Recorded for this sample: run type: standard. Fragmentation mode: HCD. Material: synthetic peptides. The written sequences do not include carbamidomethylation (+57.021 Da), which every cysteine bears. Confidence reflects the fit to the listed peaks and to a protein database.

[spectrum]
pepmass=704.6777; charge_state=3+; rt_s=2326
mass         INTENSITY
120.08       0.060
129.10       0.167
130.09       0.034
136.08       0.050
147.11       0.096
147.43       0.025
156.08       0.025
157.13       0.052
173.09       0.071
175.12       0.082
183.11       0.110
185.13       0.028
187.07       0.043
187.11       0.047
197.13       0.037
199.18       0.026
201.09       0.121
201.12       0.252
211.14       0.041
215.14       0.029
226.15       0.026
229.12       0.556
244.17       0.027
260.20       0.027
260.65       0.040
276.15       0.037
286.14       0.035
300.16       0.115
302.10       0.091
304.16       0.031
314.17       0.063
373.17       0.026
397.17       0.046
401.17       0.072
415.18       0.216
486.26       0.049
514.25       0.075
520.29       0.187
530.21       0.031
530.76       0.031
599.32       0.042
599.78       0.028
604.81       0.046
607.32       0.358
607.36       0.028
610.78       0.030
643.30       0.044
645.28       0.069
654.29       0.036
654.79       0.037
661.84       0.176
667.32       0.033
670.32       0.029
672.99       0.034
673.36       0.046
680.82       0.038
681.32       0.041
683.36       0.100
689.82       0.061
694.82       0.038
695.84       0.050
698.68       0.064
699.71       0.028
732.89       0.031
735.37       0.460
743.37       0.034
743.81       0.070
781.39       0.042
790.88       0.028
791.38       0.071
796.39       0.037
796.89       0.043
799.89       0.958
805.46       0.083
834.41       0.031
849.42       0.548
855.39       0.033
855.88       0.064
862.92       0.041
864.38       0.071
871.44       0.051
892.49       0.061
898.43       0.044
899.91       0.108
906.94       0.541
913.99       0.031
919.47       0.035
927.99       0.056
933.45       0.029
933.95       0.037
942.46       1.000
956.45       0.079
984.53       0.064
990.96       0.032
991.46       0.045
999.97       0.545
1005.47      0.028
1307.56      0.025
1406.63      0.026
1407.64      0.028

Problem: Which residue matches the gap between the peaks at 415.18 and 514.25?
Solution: Gap 99.07: valine (V), residue mass 99.07.

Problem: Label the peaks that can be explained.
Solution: y1+ +R at 175.12, y4+ +PTF at 520.29, y4++ at 260.65, y5+ +S at 607.32, y5++ at 304.16, y7+ +VV at 805.46, y8+ +S at 892.49, y10++ +RC at 604.81, y11++ +N at 661.84, y12++ +F at 735.37, y13++ +E at 799.89, y14++ +V at 849.42, y15++ +D at 906.94, y16++ +A at 942.46, y17++ +D at 999.97, b2+ +LD at 229.12, b3+ +A at 300.16, b4+ +D at 415.18, b5+ +V at 514.25, b6+ +E at 643.30, b9++ +FNR at 530.76, b10++ +C at 610.78, b11+ +S at 1307.56, b11++ at 654.29, b12+ +V at 1406.63, y13-H2O++ at 790.88, y13-NH3++ at 791.38, y15-NH3++ at 898.43, y16-H2O++ at 933.45, y16-NH3++ at 933.95, y17-H2O++ at 990.96, y17-NH3++ at 991.46, b4-H2O+ at 397.17, b11-H2O++ at 645.28, b12-H2O++ at 694.82, a2+ at 201.12, a5+ at 486.26, p-H2O+++ at 698.68, internal DA at 187.07, internal SV at 187.11, internal ADV at 286.14, internal DAD at 302.10, internal DADV at 401.17, F immonium at 120.08, b11++ 13C at 654.79, b12+ 13C at 1407.64

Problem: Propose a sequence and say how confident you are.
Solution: {"LDADVEFNRCSVVSPTFR": 0.99}

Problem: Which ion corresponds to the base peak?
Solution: m/z 942.46, ion y16++, the last 16 residues (ADVEFNRCSVVSPTFR), charge 2+.

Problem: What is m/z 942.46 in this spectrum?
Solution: Ion y16++ is the peak at m/z 942.46: the last 16 residues (ADVEFNRCSVVSPTFR), charge 2+.

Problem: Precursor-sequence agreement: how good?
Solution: The calculated m/z equals 704.6775; accordingly, the error equals +0.3 ppm.